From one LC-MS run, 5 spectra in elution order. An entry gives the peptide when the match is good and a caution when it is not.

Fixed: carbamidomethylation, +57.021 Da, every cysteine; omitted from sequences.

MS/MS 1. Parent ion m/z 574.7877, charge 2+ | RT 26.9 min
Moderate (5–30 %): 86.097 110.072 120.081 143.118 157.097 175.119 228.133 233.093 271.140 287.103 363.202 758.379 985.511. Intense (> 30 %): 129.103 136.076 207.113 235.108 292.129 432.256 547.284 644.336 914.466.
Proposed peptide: YAGVNPN(deam)GSLR (confident, 99%)
Chemical formula: C49H77N15O17; Monoisotopic mass: 1147.5622 Da; Precursor error: -1.2 ppm
Peak identities: 175.119 (y1), 432.256 (y4), 547.284 (y5), 644.336 (y6), 758.379 (y7), 914.466 (y9), 985.511 (y10), 235.108 (b2), 292.129 (b3), 207.113 (a2), 129.103 (GV-CO internal), 157.097 (GV internal), 228.133 (AGV internal), 271.140 (GVN internal), 86.097 (imm. L/I), 136.076 (imm. Y)

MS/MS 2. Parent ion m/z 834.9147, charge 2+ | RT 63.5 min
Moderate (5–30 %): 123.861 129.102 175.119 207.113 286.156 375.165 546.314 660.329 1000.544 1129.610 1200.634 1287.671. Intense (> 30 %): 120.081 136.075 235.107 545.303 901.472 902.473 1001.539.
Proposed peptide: YAFSAQ(deam)VQIDPTATR (leaning, 65%); or YAFSAQVQ(deam)IDPTATR (doubtful, 30%)
Too few site-determining ions to place the modification firmly.
Peak identities (best match): 175.119 (y1), 545.303 (y5), 660.329 (y6), 901.472 (y8), 1000.544 (y9), 1200.634 (y11), 235.107 (b2), 207.113 (a2), 120.081 (imm. F), 136.075 (imm. Y)

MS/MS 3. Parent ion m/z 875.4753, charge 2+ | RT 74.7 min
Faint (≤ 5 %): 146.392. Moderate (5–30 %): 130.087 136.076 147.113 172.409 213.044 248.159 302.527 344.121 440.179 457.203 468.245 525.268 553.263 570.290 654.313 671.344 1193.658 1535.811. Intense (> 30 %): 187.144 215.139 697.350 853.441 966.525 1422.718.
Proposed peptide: TLIN(deam)NNIIGVTQGYTK (leaning, 70%); or TLINN(deam)NIIGVTQGYTK (doubtful, 30%)
Too few site-determining ions to place the modification firmly.
Peak identities (best match): 147.113 (y1), 248.159 (y2), 468.245 (y4), 697.350 (y6), 853.441 (y8), 966.525 (y9), 1193.658 (y11), 1422.718 (y13), 1535.811 (y14), 215.139 (b2), 671.344 (b6), 130.087 (y1-NH3), 654.313 (b6-NH3), 187.144 (a2), 344.121 (N(deam)NN internal), 457.203 (IN(deam)NN internal), 136.076 (imm. Y)

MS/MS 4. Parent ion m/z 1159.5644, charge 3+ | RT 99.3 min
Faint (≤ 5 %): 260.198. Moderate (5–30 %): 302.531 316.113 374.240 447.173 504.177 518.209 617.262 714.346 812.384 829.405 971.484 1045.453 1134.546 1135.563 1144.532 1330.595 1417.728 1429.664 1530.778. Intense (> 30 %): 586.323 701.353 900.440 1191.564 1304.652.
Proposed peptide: CVEDLKN(deam)GQVDAVTTDEAILIGYAAQDPDNLK (leaning, 65%); or CVEDLKNGQ(deam)VDAVTTDEAILIGYAAQDPDNLK (doubtful, 10%)
Too few site-determining ions to place the modification firmly.
Peak identities (best match): 260.198 (y2), 374.240 (y3), 586.323 (y5), 701.353 (y6), 829.405 (y7), 900.440 (y8), 971.484 (y9), 1134.546 (y10), 1191.564 (y11), 1304.652 (y12), 1417.728 (y13), 504.177 (b4), 617.262 (b5), 1144.532 (b10), 1330.595 (b12), 1429.664 (b13), 812.384 (y7-NH3), 316.113 (DEA internal), 447.173 (TTDE internal)

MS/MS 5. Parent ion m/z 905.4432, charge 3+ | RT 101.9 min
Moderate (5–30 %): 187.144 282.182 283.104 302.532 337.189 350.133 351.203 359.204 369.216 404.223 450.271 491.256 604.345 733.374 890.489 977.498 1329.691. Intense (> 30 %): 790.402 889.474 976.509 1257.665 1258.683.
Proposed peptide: TDFADTFTQVDAAAPALSVGELSTQR picked at isotope +3 (leaning, 65%); or TDFADTFTQ(deam)VDAAAPALSVGELSTQR picked at isotope +2 (doubtful, 25%)
Deamidation and a 13C precursor both add about 1 Da.
Peak identities (best match): 404.223 (y3), 491.256 (y4), 604.345 (y5), 733.374 (y6), 790.402 (y7), 889.474 (y8), 976.509 (y9), 1257.665 (y12), 282.182 (PAL internal)

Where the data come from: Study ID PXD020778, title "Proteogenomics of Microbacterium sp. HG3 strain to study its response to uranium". Sample origin: Microbacterium sp. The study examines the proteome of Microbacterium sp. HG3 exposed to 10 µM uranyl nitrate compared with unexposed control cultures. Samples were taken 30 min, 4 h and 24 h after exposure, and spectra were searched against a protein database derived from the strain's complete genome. Recorded for this sample: strain: HG3. Enzyme used for proteolysis: trypsin. Instrument: Q Exactive HF.